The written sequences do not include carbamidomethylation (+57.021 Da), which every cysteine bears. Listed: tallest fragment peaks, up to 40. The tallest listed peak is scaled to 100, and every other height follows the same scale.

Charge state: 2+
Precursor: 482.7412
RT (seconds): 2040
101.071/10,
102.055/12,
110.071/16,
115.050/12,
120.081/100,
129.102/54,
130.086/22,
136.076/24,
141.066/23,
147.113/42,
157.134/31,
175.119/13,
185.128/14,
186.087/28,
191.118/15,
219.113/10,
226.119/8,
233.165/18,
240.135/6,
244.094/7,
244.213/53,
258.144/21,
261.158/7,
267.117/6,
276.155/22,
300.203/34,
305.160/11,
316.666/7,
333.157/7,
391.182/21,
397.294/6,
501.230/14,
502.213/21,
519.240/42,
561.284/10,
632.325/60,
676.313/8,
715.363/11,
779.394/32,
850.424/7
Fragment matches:
m/z 147.11: y1
m/z 276.16: y2
m/z 391.18: y3
m/z 519.24: y4
m/z 632.33: y5
m/z 316.67: y5²⁺
m/z 779.39: y6
m/z 850.42: y7
m/z 115.05: b2
m/z 186.09: b3
m/z 333.16: b4
m/z 129.10: y1-H2O
m/z 130.09: y1-NH3
m/z 258.14: y2-H2O
m/z 501.23: y4-H2O
m/z 502.21: y4-NH3
m/z 305.16: a4
m/z 191.12: int AF-CO
m/z 219.11: int AF
m/z 233.17: int FI-CO
m/z 244.09: int QD
m/z 261.16: int FI
m/z 101.07: Imm-Q
m/z 102.06: Imm-E
m/z 120.08: Imm-F
ID: GGAFIQDEK
Reliability: 99%
PTMs: none
Molecular formula: C42H65N11O15
Theoretical neutral mass: 963.4662 Da
Error: +1.7 ppm
Share of listed intensity explained: 69%
Cleavages seen: 7 of 8
Protein match: RNA recognition motif domain containing protein (EHI_137710, C4LZD4)
Location: 210-218
Protein's organism: Entamoeba histolytica
Measured neutral mass: 963.468 Da
Stretches of unproven order: none

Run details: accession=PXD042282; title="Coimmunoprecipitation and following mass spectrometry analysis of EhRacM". The origin of the sample is Entamoeba histolytica HM-1:IMSS. The digesting enzyme was trypsin. Run on Orbitrap Fusion Lumos.